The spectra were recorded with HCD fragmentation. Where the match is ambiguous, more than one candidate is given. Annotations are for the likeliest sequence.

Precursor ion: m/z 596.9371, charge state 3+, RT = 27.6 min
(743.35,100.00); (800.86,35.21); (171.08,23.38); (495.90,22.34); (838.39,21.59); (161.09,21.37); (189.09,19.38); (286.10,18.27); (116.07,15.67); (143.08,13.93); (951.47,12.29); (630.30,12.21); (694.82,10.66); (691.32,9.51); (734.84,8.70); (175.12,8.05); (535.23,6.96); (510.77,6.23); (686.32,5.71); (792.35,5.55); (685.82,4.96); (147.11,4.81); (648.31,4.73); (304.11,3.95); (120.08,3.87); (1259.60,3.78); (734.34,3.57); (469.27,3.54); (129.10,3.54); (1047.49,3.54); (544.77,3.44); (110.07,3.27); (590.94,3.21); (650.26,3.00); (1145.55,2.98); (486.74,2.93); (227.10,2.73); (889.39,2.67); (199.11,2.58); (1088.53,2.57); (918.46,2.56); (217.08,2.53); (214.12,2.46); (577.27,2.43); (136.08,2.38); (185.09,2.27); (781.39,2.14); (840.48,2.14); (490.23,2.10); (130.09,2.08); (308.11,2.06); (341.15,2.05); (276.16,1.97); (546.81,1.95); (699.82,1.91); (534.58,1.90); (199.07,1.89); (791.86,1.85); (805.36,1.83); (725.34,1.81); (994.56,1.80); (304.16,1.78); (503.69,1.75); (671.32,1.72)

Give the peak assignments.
{"y1": 175.12, "y2": 304.16, "y4": 577.27, "y5": 691.32, "y6": 838.39, "y7": 951.47, "y8": 1088.53, "y8++": 544.77, "y9": 1145.55, "y10": 1259.60, "y10++": 630.30, "y11++": 694.82, "y12++": 743.35, "y12+++": 495.90, "y13++": 800.86, "b2": 189.09, "b3": 304.11, "y11-H2O++": 685.82, "y11-NH3++": 686.32, "y12-H2O++": 734.34, "y12-NH3++": 734.84, "y13-H2O++": 791.86, "y13-NH3++": 792.35, "b2-H2O": 171.08, "b3-H2O": 286.10, "a2": 161.09, "parent-H2O+++": 590.94, "internal TD-H2O": 199.07, "internal PE-CO": 199.11, "internal TD": 217.08, "internal PE": 227.10, "internal PEN": 341.15, "internal PENGH": 535.23, "internal PENGHI": 648.31, "imm. H": 110.07, "imm. F": 120.08}

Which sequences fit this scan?
1. STDPENGHIFNC[Carbamidomethyl]IQ[Deamidated]R, probability 99%